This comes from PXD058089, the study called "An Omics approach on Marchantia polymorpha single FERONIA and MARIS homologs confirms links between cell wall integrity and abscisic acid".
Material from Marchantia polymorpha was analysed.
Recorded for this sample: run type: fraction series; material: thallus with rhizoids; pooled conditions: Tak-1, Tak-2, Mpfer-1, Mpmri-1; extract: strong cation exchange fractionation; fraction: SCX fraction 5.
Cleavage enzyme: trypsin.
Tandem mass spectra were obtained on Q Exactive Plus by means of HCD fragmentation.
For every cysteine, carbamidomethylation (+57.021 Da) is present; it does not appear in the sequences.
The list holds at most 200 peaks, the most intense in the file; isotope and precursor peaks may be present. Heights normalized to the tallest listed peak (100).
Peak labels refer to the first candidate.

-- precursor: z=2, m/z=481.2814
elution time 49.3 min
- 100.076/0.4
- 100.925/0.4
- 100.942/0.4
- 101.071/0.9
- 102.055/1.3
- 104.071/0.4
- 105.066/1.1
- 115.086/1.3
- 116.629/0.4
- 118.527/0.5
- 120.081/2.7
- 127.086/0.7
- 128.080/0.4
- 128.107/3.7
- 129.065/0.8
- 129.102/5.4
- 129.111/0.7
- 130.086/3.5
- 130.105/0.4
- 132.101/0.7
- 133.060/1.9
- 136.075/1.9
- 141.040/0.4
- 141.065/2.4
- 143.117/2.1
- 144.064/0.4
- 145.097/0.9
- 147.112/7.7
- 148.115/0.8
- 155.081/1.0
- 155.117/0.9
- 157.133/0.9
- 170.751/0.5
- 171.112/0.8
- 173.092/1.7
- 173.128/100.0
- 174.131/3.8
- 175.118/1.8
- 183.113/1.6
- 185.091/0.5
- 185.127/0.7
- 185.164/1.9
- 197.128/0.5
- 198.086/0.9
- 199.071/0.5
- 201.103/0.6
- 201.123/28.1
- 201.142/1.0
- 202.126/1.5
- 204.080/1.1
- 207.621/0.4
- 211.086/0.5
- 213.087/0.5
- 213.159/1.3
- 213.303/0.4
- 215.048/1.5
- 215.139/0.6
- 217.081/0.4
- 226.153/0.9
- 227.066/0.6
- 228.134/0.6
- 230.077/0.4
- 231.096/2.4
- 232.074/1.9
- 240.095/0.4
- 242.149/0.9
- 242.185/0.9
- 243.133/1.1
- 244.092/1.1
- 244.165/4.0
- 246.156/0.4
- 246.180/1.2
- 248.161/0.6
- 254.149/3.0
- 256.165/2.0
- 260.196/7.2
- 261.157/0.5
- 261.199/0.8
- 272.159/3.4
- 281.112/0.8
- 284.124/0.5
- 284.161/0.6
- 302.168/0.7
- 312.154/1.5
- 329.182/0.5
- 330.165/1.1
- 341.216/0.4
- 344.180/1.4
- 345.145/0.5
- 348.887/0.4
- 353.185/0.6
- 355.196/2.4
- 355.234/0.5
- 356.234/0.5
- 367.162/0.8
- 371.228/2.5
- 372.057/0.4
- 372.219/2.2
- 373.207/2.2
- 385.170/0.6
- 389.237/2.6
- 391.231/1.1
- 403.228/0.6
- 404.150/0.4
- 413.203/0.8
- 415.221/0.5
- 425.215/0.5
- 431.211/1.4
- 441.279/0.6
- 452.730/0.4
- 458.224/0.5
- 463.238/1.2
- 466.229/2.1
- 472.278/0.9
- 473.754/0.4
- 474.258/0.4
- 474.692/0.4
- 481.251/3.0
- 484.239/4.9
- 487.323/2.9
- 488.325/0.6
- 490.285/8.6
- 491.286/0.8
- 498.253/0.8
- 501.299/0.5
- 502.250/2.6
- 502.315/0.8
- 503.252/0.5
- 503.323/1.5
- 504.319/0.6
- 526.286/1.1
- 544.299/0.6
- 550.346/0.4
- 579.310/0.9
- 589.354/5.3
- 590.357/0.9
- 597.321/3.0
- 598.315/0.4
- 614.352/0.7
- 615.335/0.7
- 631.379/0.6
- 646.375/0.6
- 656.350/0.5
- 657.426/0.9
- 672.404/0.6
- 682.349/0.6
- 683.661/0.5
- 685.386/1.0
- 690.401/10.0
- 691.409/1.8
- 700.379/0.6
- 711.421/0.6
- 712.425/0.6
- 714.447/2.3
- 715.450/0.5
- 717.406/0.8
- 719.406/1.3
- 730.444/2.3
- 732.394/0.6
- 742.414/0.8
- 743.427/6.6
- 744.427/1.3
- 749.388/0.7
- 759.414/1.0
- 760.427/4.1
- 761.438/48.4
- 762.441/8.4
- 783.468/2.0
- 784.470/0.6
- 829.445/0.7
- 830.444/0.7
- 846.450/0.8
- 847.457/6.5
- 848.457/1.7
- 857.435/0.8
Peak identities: 173.128 a2; 761.438 y7; 201.123 b2; 690.401 y6; 490.285 y4; 762.441 y7 M+1; 147.112 y1; 260.196 y2; 743.427 y7-H2O; 129.102 y1-H2O; 589.354 y5; 244.165 a3; 174.131 a2 M+1; 130.086 y1-NH3; 272.159 b3; 254.149 b3-H2O; 389.237 y3; 371.228 y3-H2O; 231.096 internal TE; 355.196 b4-H2O; 373.207 b4; 691.409 y6 M+1; 173.092 internal AT; 183.113 b2-H2O; 202.126 b2 M+1; 312.154 internal VTE-H2O; 431.211 internal TVTE; 344.180 internal TEL; 102.055 immonium E; 744.427 y7-H2O M+1; 330.165 internal VTE; 243.133 internal EL; 155.081 internal AT-H2O; 145.097 internal AT-CO; 472.278 b5; 157.133 internal IA-CO; 590.357 y5 M+1; 242.185 y2-H2O; 491.286 y4 M+1; 261.199 y2 M+1; 148.115 y1 M+1; 302.168 internal TVT; 185.127 internal IA; 215.139 internal EL-CO; 284.161 internal TVT-H2O; 213.087 internal TE-H2O; 130.105 y1-H2O M+1
Leading candidate: SIATVTELK
Reliability: 99%
PTMs: none
Molecular formula: C42H76N10O15
Precursor error: -1.0 ppm
Order not fixed by the main ion series: S1-I2